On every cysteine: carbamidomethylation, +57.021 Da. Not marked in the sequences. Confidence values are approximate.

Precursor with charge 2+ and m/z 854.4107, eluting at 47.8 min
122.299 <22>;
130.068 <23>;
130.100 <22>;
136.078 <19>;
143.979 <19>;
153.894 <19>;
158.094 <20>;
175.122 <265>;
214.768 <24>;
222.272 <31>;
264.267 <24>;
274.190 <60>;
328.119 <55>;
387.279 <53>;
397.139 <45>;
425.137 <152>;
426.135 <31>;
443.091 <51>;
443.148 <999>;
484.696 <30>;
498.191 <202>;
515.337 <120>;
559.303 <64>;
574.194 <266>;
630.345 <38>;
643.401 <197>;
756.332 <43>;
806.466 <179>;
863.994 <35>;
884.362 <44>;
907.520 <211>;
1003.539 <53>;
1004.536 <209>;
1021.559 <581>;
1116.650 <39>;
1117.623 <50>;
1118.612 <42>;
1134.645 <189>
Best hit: [Gln->pyro-Glu]-QDTDMLNTYQQLVR
ID confidence: 99%
Precursor error: +7.9 ppm | Bond coverage: 11 of 13 | Species: Homo sapiens
Peak identities:
443.15	b4
1021.56	y8
574.19	b5
175.12	y1
907.52	y7
1004.54	y8-NH3
643.40	y5
1134.65	y9
806.47	y6
425.14	b4-H2O
515.34	y4
274.19	y2
328.12	b3
1003.54	y8-H2O
387.28	y3
1117.62	y9-NH3
884.36	b8-H2O
158.09	y1-NH3
136.08	imm(Y)

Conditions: organism=Homo sapiens. Tandem mass spectra were obtained by HCD.